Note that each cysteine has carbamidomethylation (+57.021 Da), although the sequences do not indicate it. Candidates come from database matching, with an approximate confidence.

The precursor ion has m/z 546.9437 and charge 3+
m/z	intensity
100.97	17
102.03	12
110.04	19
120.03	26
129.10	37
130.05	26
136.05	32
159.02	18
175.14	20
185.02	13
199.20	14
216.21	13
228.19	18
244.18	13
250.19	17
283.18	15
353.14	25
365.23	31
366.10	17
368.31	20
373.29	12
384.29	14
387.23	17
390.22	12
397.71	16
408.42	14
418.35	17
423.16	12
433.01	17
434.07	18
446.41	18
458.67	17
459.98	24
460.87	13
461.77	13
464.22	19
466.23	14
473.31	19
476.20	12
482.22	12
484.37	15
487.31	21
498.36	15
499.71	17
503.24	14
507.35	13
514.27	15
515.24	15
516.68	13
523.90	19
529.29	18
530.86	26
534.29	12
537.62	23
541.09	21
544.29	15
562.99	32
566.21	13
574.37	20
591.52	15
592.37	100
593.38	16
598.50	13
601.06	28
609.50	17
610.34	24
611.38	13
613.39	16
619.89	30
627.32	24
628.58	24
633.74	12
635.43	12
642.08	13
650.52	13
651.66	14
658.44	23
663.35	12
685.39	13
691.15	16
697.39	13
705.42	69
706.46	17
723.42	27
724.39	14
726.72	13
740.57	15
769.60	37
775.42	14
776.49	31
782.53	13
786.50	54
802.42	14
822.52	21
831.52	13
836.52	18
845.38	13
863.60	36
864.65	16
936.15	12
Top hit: LNESM(ox)NASAIGAVFAK [99%]
Theoretical neutral mass: 1637.8083 Da | Precursor error: +0.6 ppm | Share of listed intensity explained: 22% | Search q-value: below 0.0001 | From protein: Rhoptry neck protein RON5 (RON5, S8ERS3) | Position in protein: 949-964 | Organism: Toxoplasma gondii | Order not fixed by the main ion series: L1-N2, M5-A7, S8-I10, G11-A12, F14-K16
Annotated peaks:
m/z 120.03: imm. F
m/z 129.10: y1-H2O+
m/z 228.19: b2+
m/z 365.23: y3+
m/z 464.22: y4+
m/z 592.37: y6+
m/z 593.38: y6+ isotope
m/z 598.50: y12++
m/z 642.08: y13++
m/z 705.42: y7+ or b6+
m/z 776.49: y8+ or b7+
m/z 863.60: y9+
m/z 864.65: y9+ isotope

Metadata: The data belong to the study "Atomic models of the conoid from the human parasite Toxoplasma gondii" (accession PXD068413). This one is from Toxoplasma gondii. Digestion protease: trypsin. Spectrometer: Orbitrap Eclipse. Fragment m/z values are accurate only to about 0.5.